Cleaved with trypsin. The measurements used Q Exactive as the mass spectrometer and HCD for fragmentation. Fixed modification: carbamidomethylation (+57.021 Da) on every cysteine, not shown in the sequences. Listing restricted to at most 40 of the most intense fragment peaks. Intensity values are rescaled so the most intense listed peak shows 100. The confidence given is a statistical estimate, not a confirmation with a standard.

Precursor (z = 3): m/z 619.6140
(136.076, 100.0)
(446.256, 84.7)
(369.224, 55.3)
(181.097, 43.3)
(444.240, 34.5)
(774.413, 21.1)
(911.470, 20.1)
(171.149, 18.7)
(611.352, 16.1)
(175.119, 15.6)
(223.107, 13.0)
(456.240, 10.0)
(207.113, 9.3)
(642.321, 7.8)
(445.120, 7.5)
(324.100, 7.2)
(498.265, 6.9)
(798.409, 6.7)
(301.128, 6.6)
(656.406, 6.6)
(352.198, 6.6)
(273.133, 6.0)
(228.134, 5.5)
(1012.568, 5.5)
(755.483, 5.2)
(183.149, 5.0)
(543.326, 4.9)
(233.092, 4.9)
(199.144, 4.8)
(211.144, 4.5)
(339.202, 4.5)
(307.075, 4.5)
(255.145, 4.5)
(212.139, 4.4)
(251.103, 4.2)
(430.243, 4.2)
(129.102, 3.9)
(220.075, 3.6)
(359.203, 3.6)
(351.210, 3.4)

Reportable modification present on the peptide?
No reportable modification.

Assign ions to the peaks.
m/z 136.076: imm Y
m/z 175.119: y1
m/z 223.107: int. SY-CO
m/z 233.092: int. SY-H2O
m/z 251.103: int. SY
m/z 255.145: y2-NH3
m/z 273.133: int. HY-CO
m/z 301.128: int. HY
m/z 324.100: b2
m/z 351.210: y3-H2O
m/z 352.198: y3-NH3
m/z 369.224: y3
m/z 456.240: y7++
m/z 498.265: y4
m/z 611.352: y5
m/z 642.321: y11++
m/z 774.413: y6
m/z 911.470: y7

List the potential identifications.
{"YCSYGDTVHYIEPPR": "99%"}

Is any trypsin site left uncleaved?
The peptide contains none.

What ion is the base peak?
The peak at m/z 136.076 is imm Y: the immonium ion of tyrosine.